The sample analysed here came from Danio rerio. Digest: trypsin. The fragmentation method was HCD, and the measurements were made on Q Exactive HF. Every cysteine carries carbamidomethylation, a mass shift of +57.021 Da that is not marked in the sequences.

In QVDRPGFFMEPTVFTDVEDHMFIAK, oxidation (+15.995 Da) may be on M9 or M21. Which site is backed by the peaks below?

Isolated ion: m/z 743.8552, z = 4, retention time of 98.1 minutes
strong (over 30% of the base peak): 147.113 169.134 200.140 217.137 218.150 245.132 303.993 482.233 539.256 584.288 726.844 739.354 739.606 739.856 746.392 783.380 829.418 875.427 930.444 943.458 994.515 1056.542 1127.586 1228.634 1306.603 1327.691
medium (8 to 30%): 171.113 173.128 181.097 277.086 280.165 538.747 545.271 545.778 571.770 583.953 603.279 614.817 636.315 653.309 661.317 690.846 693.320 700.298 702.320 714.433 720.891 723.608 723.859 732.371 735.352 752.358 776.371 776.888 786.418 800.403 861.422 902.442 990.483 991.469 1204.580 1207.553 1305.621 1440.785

The position is M9, as in QVDRPGFFM[Oxidation]EPTVFTDVEDHMFIAK. Fits M9, not M21: y12++ at 726.844, y6 at 746.392 and y15++ at 875.427.

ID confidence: high
Annotated peaks:
147.113	y1
218.150	y2
746.392	y6
861.422	y7
990.483	y8
545.271	y9++
1204.580	y10
1305.621	y11
653.309	y11++
726.844	y12++
776.371	y13++
875.427	y15++
583.953	y15+++
800.403	b7
1306.603	y22-H2O++
482.233	b4-NH3
636.315	b6-NH3
783.380	b7-NH3
930.444	b8-NH3
538.747	b9-H2O++
603.279	b10-H2O++
702.320	b12-H2O++
752.358	b13-NH3++
200.140	a2
739.354	p-H2O++++
739.606	p-NH3++++
991.469	p+++
277.086	M[Oxidation]E internal
545.778	y9++ isotope
584.288	y15+++ isotope
739.856	p-NH3++++ isotope
Apparently also in the isolation window: LMSESLMLVTALNPHIGYDK, charge 3, m/z 744.72; its peaks: b2 245.132, b6 661.317, y7 829.418, y8 943.458, y9 1056.542, y10 1127.586, y11 1228.634, y12 1327.691, y13 1440.785